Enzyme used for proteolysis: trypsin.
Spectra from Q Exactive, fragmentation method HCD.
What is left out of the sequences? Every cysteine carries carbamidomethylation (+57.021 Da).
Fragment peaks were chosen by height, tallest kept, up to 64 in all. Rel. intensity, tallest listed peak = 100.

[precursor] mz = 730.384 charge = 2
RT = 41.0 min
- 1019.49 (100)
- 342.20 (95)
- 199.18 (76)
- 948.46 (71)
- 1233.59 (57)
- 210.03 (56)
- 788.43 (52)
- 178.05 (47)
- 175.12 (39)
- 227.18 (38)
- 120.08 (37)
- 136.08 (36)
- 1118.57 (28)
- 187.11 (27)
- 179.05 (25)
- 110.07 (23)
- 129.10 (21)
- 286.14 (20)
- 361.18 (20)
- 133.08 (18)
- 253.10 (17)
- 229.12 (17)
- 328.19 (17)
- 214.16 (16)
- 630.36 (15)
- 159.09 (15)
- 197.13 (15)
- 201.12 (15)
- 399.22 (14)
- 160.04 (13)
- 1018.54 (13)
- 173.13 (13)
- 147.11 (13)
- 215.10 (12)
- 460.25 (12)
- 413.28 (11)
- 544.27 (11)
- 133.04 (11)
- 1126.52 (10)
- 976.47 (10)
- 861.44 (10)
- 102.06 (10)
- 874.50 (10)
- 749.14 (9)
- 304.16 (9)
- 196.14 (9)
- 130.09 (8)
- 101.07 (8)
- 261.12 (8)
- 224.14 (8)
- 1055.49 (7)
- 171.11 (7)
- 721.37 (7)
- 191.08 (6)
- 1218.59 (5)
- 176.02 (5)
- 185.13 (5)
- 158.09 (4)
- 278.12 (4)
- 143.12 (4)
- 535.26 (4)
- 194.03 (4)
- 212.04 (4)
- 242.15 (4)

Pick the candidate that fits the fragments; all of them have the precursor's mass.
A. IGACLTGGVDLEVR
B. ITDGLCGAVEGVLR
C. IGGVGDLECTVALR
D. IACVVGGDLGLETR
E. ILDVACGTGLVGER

E. Matched b and y ions stand at 4 for A, 1 for B, 2 for C, 2 for D and 12 for E.

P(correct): 0.99
Labelled peaks:
| m/z | ion |
|---|---|
| 102.06 | E immonium |
| 133.04 | C(cam) immonium |
| 143.12 | VA-CO internal |
| 158.09 | y1-NH3 |
| 171.11 | VA internal |
| 175.12 | y1 |
| 187.11 | DV-CO internal |
| 199.18 | a2 |
| 201.12 | LD-CO internal |
| 215.10 | DV internal |
| 227.18 | b2 |
| 229.12 | LD internal |
| 286.14 | DVA internal |
| 304.16 | y2 |
| 328.19 | LDV internal |
| 342.20 | b3 |
| 361.18 | y3 |
| 399.22 | LDVA internal |
| 460.25 | y4 |
| 630.36 | y6 |
| 788.43 | y8 |
| 948.46 | y9 |
| 1019.49 | y10 |
| 1118.57 | y11 |
| 1233.59 | y12 |